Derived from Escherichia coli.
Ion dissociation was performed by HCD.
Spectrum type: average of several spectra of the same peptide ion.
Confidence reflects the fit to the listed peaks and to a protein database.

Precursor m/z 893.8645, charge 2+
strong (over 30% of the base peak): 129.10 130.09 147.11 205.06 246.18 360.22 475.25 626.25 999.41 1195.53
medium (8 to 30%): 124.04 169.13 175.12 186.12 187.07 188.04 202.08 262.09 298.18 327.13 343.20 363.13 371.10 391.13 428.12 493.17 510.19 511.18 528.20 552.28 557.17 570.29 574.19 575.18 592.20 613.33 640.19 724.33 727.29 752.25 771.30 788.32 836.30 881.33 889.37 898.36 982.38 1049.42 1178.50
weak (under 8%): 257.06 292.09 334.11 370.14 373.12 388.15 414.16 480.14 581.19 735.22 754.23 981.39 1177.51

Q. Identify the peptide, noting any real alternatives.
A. GM(+15.99)GESNPVTGNTC(+47.98)DNVK
Est. probability: 99%

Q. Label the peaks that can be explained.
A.
129.10	y1-H2O
130.09	y1-NH3
147.11	y1
187.07	internal GE
202.08	internal SN
205.06	b2
246.18	y2
262.09	b3
298.18	internal PVT
327.13	b4-CH4SO
334.11	internal M(+15.99)GE
343.20	y3-NH3
360.22	y3
363.13	a4
373.12	b4-H2O
388.15	internal GESN
391.13	b4
414.16	b5-CH4SO
475.25	y4
480.14	internal C(+47.98)DNV
528.20	b6-CH4SO
570.29	internal PVTGNT
574.19	b6-H2O
575.18	b6-NH3
592.20	b6
626.25	y5
724.33	b8-CH4SO
727.29	y6
771.30	b8-NH3
788.32	b8
881.33	y8-NH3
889.37	b9
898.36	y8
981.39	y9-H2O
982.38	y9-NH3
999.41	y9
1177.51	y11-H2O
1178.50	y11-NH3
1195.53	y11

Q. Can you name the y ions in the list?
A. y1, y2, y3, y4, y5, y6, y8, y9 and y11.